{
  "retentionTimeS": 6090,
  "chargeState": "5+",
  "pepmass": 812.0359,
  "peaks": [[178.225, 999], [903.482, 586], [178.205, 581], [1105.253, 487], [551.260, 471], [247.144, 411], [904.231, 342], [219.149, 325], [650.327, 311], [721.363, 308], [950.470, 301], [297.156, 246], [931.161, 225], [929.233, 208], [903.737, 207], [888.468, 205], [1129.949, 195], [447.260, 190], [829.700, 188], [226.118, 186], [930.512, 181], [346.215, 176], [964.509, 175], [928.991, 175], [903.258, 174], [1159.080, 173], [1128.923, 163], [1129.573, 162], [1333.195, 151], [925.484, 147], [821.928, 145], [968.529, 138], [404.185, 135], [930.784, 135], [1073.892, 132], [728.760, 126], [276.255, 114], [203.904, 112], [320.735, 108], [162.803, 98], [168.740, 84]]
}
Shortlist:
- VFVTPQAPLEAIQAYLAGHYRVPK[+114.0429]QTLSAAAVFNDR [90%]
Monoisotopic mass: 4055.1381 Da
Cleavages seen: 11 of 35
Species: Homo sapiens
Order not fixed by the main ion series: V1-F2, P5-Q6, P8-A11, I12-L27, S28-A30, N34-R36
Annotated peaks: 219.149 a2, 247.144 b2, 297.156 internal PQA, 346.215 b3, 404.185 y3, 447.260 b4, 551.260 y4, 650.327 y5, 721.363 y6, 950.470 y9, 968.529 y25^3+, 1105.253 y29^3+, 1128.923 y30^3+

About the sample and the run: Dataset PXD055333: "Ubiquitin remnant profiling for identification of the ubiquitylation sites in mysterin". The sample was sourced from Homo sapiens. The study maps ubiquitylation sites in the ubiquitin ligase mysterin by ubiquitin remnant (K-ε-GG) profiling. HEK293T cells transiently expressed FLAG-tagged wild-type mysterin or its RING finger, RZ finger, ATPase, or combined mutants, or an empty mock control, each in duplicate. Experimental condition: strain: HEK293T; material: cells; genotype: mysterin RZ finger mutant (H4509A) overexpression; extract: K-ε-GG ubiquitin remnant peptide enrichment. The enzyme used for digestion was trypsin. The instrument was Orbitrap Fusion Lumos, and the fragmentation method was HCD.